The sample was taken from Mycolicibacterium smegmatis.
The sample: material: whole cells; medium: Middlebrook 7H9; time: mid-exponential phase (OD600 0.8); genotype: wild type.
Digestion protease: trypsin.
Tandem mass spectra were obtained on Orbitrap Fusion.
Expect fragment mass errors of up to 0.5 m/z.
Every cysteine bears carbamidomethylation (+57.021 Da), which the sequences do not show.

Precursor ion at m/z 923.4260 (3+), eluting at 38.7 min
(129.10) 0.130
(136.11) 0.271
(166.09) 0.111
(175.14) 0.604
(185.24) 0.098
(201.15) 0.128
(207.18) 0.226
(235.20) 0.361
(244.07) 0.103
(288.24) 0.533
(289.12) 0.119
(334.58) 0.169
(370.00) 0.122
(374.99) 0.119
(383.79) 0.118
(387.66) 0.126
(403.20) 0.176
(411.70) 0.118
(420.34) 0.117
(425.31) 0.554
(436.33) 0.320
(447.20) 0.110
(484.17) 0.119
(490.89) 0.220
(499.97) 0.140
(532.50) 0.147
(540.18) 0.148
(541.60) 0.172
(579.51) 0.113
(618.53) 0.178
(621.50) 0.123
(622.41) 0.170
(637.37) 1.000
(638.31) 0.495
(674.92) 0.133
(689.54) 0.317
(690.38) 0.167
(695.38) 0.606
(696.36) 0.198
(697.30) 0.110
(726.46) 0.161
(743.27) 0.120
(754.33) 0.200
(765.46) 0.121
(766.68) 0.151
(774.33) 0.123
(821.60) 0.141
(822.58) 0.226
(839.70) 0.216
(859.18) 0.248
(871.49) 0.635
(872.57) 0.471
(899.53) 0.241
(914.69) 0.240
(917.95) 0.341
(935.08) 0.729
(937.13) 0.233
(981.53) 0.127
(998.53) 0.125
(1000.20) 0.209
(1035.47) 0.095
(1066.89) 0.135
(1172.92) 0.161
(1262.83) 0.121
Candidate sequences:
#1 EFRPHVMTTYDENGGYPHPDHIR	0.99
PTMs: none
Calculated monoisotopic mass: 2767.2561 Da
Error: +0.0 ppm
Bonds covered: 11 of 22
Protein match: Mycothiol S-conjugate amidase (mca, A0R2W9)
Taxon: Mycolicibacterium smegmatis
Neutral mass: 2767.256 Da
Order not fixed by the main ion series: E1-V6, M7-T8, T9-D11, E12-G14, G15-Y16
Peaks accounted for: 175.14 [y1], 288.24 [y2], 425.31 [y3], 540.18 [y4], 637.37 [y5], 774.33 [y6], 871.49 [y7], 436.33 [y7++], 383.79 [b6++], 998.53 [b8], 499.97 [b8++], 689.54 [b11++], 839.70 [b14++], 981.53 [b8-NH3], 754.33 [y13++ or b12++], 136.11 [immonium Y], 638.31 [y5 M+1]